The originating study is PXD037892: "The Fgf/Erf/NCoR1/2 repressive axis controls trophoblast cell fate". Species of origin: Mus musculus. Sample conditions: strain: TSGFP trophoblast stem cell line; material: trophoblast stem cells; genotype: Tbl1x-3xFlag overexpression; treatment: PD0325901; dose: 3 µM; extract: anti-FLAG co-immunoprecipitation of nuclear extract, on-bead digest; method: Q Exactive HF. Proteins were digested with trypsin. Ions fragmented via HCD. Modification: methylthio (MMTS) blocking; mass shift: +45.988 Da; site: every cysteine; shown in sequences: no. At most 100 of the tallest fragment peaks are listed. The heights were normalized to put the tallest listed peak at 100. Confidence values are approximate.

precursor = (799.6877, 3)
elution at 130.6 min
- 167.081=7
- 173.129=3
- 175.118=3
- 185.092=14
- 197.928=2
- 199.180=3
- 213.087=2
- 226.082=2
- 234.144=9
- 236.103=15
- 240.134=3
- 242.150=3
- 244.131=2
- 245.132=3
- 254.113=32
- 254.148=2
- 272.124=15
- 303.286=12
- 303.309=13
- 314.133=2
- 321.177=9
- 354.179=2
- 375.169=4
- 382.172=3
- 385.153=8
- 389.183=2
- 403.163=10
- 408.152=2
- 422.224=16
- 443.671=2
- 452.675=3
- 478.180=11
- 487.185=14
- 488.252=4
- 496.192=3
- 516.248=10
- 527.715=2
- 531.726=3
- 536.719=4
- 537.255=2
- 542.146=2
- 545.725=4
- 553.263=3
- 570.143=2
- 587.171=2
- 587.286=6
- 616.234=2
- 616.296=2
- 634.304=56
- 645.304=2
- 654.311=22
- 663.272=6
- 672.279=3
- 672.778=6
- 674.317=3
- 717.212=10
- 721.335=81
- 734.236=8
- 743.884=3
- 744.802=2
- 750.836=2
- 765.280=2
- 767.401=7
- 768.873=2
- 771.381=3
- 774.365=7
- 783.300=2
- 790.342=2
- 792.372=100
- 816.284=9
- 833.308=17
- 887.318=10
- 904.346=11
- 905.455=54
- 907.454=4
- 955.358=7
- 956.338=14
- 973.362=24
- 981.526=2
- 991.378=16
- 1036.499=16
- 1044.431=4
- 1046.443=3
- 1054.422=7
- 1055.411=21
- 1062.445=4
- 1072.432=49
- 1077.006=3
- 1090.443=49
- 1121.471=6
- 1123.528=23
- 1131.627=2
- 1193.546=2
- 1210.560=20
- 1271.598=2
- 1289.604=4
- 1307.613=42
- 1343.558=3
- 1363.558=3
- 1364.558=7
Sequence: QDCGHFVASVPSSMLASPDTSSK, 99%
Mods: only the fixed ones
Elemental formula: C99H157N27O36S3
Calculated mass: 2396.0447 Da
Precursor error: -1.4 ppm
Matched intensity: 78%
Cleavages seen: 17 of 22
Species: Mus musculus
Annotated peaks: 792.37 (y8), 721.34 (y7), 634.30 (y6), 905.46 (y9), 1072.43 (b10-H2O), 1090.44 (b10), 1307.61 (y13), 254.11 (internal PSS-H2O), 973.36 (b9-H2O), 1123.53 (y11), 654.31 (y13 2+), 1210.56 (y12), 833.31 (b7), 991.38 (b9), 1036.50 (y10), 422.22 (y4), 272.12 (internal PSS), 185.09 (internal PS), 487.19 (b9-H2O 2+), 904.35 (b8), 887.32 (b8-NH3), 403.16 (internal PSSM), 516.25 (internal PSSML), 717.21 (b6-NH3), 816.28 (b7-NH3), 234.14 (y2), 321.18 (y3), 734.24 (b6), 167.08 (internal PS-H2O), 774.37 (y8-H2O), 587.29 (internal PSSMLA), 1062.45 (a10), 545.73 (b10 2+), 536.72 (b10-H2O 2+), 1289.60 (y13-H2O), 672.28 (b13-H2O 2+), 1343.56 (b13-H2O), 496.19 (b9 2+), 553.26 (y11-H2O 2+), 245.13 (internal ML), 452.68 (b8 2+), 443.67 (b8-H2O 2+), 213.09 (internal PD), 537.26 (y5), 408.15 (b7-H2O 2+), 587.17 (b5), 570.14 (b5-NH3), 314.13 (internal PDT), 226.08 (b2-H2O), 645.30 (y13-H2O 2+), 616.30 (y6-H2O)